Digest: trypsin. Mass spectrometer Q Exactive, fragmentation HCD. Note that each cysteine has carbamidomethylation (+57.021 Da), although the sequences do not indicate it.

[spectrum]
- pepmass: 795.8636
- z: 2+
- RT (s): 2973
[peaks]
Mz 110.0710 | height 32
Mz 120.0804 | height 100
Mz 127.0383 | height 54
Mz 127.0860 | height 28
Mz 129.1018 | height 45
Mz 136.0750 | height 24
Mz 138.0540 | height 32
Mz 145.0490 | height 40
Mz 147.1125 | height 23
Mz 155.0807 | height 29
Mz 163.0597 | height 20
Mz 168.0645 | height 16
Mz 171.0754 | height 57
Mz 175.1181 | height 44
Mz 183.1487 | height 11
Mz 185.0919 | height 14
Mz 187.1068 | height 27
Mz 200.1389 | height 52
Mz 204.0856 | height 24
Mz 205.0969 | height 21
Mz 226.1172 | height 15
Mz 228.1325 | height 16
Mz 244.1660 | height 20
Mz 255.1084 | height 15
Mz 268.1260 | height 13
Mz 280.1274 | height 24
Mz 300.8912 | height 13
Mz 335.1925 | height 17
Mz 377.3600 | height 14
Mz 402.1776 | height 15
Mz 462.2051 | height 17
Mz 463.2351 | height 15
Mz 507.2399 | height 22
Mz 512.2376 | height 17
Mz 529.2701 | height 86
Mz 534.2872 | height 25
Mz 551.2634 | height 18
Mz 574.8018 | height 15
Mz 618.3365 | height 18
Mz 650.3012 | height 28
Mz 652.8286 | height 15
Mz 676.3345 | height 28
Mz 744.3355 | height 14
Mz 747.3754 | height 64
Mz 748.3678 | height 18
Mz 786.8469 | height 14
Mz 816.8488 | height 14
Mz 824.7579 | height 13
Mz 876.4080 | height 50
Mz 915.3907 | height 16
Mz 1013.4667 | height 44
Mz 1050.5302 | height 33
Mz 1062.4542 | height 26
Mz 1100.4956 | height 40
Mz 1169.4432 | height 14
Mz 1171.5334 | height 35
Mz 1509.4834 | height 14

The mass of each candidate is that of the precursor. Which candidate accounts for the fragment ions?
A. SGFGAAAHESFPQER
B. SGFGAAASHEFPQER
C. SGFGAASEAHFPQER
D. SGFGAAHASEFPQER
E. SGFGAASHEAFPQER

SGFGAASHEAFPQER, option E. Matching the b and y ions to the spectrum gives 8 for A, 8 for B, 10 for C, 8 for D and 12 for E.

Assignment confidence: 0.99
Peak assignments: Imm-H = 110.0710; Imm-F = 120.0804; y1 = 175.1181; GF internal = 205.0969; PQ internal = 226.1172; b5-H2O = 402.1776; y8^2 = 507.2399; y4-NH3 = 512.2376; y4 = 529.2701; y12^2 = 650.3012; y5 = 676.3345; y6 = 747.3754; parent-H2O^2 = 786.8469; y7 = 876.4080; b10 = 915.3907; y8 = 1013.4667; b11 = 1062.4542; y9 = 1100.4956; y10 = 1171.5334